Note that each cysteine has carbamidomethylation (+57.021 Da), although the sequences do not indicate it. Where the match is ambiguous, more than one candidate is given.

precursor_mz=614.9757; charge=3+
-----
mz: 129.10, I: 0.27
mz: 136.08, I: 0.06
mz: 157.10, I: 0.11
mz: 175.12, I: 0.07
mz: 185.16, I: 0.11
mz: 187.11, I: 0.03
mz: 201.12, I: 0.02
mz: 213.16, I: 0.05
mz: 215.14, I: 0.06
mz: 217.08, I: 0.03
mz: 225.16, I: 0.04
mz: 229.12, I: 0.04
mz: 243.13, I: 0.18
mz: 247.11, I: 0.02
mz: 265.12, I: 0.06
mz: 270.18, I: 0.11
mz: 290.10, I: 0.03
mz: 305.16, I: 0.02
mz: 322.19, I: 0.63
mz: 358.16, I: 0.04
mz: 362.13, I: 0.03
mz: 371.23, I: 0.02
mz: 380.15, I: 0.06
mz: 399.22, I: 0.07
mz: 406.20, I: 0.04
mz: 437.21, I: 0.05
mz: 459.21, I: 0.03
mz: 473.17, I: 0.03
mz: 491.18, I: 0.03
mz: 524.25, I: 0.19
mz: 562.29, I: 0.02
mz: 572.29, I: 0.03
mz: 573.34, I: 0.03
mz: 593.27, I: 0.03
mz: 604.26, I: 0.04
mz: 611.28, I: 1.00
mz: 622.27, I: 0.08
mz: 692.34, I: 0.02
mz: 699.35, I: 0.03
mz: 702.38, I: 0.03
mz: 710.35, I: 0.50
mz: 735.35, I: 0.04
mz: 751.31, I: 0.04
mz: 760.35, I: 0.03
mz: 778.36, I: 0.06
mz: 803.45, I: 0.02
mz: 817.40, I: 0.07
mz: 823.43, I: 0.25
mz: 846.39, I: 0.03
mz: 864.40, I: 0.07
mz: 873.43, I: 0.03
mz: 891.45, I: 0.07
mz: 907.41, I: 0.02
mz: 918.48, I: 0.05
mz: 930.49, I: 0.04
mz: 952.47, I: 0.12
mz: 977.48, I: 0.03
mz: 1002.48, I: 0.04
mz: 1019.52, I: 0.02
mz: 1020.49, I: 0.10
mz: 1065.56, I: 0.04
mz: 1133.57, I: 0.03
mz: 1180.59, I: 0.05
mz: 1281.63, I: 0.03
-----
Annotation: y1 at 175.12, y2 at 322.19, y3 at 437.21, y4 at 524.25, y5 at 611.28, y6 at 710.35, y7 at 823.43, y8 at 952.47, y9 at 1065.56, y10 at 1180.59, y11 at 1281.63, b2 at 157.10, b3 at 270.18, b4 at 399.22, b5 at 562.29, b7 at 778.36, b8 at 891.45, b9 at 1020.49, b10 at 1133.57, y2-NH3 at 305.16, y5-H2O at 593.27, y6-H2O at 692.34, b7-H2O at 760.35, b8-H2O at 873.43, b9-H2O at 1002.48, a2 at 129.10, a4 at 371.23, int. VL-CO at 185.16, int. VS at 187.11, int. DL-CO at 201.12, int. VL at 213.16, int. LE-CO at 215.14, int. TD at 217.08, int. DL at 229.12, int. LE at 243.13, int. YT-H2O at 247.11, int. YT at 265.12, int. SSD at 290.10, int. DLE at 358.16, int. YTD-H2O at 362.13, int. YTD at 380.15, int. LEY at 406.20, int. TDLE at 459.21, imm Y at 136.08
Peptide matches: {"GVLEYTDLELVSSDFR": "confident, 99%"}
Mods: none; Elemental formula: C82H127N19O29; Theoretical neutral mass: 1841.9047 Da; Matched intensity: 87%; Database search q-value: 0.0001; From protein: Glyceraldehyde-3-phosphate dehydrogenase 2 (gap2, P80505); Residues: 273-288; Observed mass: 1841.905 Da

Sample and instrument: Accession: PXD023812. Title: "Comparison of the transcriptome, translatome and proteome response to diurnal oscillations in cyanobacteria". Source organism: Synechocystis sp. PCC 6803 substr. GT-I. Conditions of this sample: strain: PCC 6803 substrain GT-I; material: cells; medium: BG-11; setting: turbidostat photobioreactor, artificial day-night light regime, 7% CO2. Protein cleavage by trypsin. The instrument in this experiment was Q Exactive HF; ions were fragmented by HCD.